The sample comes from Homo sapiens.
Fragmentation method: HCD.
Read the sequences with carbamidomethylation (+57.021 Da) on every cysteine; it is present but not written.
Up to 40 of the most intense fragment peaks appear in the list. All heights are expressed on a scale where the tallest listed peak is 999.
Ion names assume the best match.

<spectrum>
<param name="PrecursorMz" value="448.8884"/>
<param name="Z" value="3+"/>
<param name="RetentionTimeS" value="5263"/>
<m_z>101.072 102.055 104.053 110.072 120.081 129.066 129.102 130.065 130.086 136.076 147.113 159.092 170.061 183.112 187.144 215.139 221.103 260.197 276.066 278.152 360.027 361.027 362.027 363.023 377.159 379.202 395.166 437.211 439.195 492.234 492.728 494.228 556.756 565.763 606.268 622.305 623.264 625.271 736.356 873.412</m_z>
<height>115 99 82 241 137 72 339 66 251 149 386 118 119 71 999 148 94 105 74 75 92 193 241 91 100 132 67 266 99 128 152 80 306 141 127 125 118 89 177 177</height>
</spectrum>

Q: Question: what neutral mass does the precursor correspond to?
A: 1343.643 Da = 3 × (m/z − 1.00728).

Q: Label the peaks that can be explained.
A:
147.11 y1 +K
278.15 y2 +M
379.20 y3 +T
494.23 y4 +D
623.26 y5 +E
736.36 y6 +L
873.41 y7 +H
437.21 y7(2+)
565.76 y9(2+) +EQ
622.31 y10(2+) +L
215.14 b2 +TL
129.10 y1-18
130.09 y1-17
492.23 y8-18(2+)
492.73 y8-17(2+)
556.76 y9-18(2+)
187.14 a2
377.16 internal-EQH-18
395.17 internal-EQH
101.07 Imm-Q
102.06 Imm-E
104.05 Imm-M
110.07 Imm-H

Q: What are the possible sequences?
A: TLEQHLEDTMK (very strong, 99%)

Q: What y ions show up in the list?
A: y1, y2, y3, y4, y5, y6, y7, y9 and y10.